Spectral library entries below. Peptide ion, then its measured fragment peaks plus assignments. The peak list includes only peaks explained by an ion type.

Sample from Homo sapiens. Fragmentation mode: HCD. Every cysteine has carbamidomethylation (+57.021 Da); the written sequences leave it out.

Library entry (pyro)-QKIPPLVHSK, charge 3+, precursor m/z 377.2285
110.071: 31.0 Imm-H;
129.102: 71.2 y1-H2O+;
183.149: 13.8 internal-IP-CO;
186.105: 9.7 y3++;
211.143: 11.1 internal-IP;
216.134: 8.9 y2-H2O+;
222.123: 27.1 b2-H2O+;
225.098: 33.1 internal-HS;
225.639: 8.1 b4++;
234.144: 39.0 y2+;
237.134: 40.3 internal-VH;
240.134: 70.8 b2+;
308.196: 9.9 internal-IPP;
324.166: 11.2 internal-VHS;
325.222: 16.7 a3+;
335.208: 57.3 b3-H2O+;
340.707: 33.8 y6++;
350.218: 12.1 internal-LVH;
353.221: 100.0 b3+;
371.202: 68.8 y3+;
380.228: 17.9 y7-H2O++;
389.233: 91.9 y7++;
407.265: 8.1 internal-PPLV;
422.275: 26.1 a4+;
447.271: 9.9 internal-PLVH;
450.270: 86.6 b4+;
452.261: 15.9 y4-H2O+;
470.271: 69.9 y4+;
519.328: 20.5 a5+;
544.324: 9.5 internal-PPLVH;
547.323: 50.6 b5+;
583.355: 41.0 y5+;
632.413: 19.2 a6+;
660.406: 26.9 b6+;
662.397: 14.8 y6-H2O+;
680.407: 83.9 y6+
Match probability: 99%